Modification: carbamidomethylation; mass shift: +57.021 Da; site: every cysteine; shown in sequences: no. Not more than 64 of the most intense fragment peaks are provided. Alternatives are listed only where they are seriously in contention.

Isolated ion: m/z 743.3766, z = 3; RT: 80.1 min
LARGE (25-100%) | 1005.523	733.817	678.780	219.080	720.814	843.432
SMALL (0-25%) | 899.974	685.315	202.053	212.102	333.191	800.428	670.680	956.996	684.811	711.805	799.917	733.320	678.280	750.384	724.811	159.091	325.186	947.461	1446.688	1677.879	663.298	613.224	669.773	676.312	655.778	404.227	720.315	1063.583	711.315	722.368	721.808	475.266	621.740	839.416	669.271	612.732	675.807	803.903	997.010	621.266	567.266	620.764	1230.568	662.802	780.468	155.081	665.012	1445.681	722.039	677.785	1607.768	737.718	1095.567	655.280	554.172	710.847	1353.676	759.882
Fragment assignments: 333.191 [y2] | 404.227 [y3] | 475.266 [y4] | 947.461 [y9] | 567.266 [y11++] | 1230.568 [y12] | 750.384 [y14++] | 799.917 [y15++] | 843.432 [y16++] | 899.974 [y17++] | 956.996 [y18++] | 1005.523 [y19++] | 670.680 [y19+++] | 219.080 [b2] | 997.010 [y19-NH3++] | 155.081 [b2-CH4SO] | 722.039 [prec-CH4SO+++] | 212.102 [PN internal] | 325.186 [PNL internal] | 159.091 [immonium W] | 722.368 [prec-CH4SO+++ iso1]
Proposed peptide: AM(ox)PNLSVIRPADGNETAAAWK (0.99)
Formula: C96H154N28O31S
Bonds covered: 12 of 20
From protein: Transketolase (BATR1942_06975, A0ABM5LWU4)
Protein positions: 484-504
Measured neutral mass: 2227.108 Da
Stretches of unproven order: A1-M2, I8-R9, A11-D12, G13-A17, W20-K21

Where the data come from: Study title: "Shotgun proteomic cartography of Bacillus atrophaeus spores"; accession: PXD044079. The material is from Bacillus atrophaeus ATCC 9372. Conditions of this sample: strain: ATCC 9372; material: spores; extract: SDS-PAGE single band, trypsin digest. The peptides result from digestion with trypsin. Run on Q Exactive HF.